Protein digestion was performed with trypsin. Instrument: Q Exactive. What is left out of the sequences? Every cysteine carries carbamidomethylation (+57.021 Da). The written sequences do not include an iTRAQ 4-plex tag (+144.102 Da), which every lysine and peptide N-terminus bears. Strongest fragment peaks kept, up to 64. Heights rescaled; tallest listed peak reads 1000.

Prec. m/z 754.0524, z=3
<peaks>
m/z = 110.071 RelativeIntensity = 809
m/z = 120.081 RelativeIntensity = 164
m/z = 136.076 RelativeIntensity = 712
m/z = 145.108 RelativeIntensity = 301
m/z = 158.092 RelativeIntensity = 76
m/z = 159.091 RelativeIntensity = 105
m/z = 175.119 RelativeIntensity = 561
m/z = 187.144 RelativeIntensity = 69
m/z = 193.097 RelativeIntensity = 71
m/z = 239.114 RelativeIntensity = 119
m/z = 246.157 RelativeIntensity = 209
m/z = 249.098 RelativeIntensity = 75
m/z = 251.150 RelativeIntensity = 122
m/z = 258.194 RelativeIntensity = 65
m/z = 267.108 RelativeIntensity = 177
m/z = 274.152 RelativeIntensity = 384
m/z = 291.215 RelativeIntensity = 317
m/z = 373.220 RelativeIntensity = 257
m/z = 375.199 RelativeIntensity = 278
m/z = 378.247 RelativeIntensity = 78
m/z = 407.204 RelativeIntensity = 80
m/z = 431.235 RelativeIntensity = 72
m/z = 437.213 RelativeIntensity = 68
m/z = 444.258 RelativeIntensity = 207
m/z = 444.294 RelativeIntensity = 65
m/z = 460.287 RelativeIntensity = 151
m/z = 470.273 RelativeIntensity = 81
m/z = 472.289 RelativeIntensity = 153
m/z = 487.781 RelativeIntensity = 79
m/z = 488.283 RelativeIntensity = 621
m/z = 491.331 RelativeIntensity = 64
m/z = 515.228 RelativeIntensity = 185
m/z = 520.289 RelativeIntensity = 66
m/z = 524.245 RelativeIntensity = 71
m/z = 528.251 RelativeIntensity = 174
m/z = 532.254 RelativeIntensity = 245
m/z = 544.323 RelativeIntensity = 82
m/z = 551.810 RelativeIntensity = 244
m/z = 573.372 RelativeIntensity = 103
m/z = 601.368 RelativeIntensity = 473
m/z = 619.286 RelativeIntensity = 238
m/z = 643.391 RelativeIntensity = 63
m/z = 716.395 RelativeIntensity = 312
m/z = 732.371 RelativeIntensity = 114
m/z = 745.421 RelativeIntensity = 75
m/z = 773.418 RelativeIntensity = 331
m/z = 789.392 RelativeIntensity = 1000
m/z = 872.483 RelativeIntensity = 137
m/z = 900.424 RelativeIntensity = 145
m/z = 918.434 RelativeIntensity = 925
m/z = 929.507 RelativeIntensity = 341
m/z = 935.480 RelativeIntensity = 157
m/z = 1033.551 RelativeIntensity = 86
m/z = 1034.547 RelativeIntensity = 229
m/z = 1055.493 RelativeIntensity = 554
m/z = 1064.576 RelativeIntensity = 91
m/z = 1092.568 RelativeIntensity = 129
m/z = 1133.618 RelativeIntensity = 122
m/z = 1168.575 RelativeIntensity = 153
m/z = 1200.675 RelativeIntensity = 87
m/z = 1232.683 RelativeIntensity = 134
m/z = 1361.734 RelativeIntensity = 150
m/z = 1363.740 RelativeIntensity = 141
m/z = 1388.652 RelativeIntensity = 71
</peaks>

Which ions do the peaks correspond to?
imm(H) 110.07, imm(Y) 136.08, tag ion 145.11, y1-NH3 158.09, y1 175.12, int. HE-CO 239.11, a1 246.16, int. HE-H2O 249.10, int. LH 251.15, int. HE 267.11, b1 274.15, b2 375.20, int. LHEG 437.21, a3 460.29, b3-H2O 470.27, b3 488.28, y4-NH3 515.23, y9++ 528.25, y4 532.25, a4 573.37, b4 601.37, y5 619.29, b5 716.40, y6 732.37, a6 745.42, b6 773.42, y7 789.39, b7 872.48, y8-H2O 900.42, y8 918.43, b8 929.51, y9 1055.49, a9 1064.58, b9 1092.57, y10 1168.58, y12 1388.65

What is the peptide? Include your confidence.
* ETLLN[+0.9840]GVGYLHEGLSPMER, probability 99%

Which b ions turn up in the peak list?
b1, b2, b3, b4, b5, b6, b7, b8 and b9.

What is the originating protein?
U5 small nuclear ribonucleoprotein 200 kDa helicase (Snrnp200, Q6P4T2), residues 1611 to 1629.

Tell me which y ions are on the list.
y1, y4, y5, y6, y7, y8, y9, y10 and y12.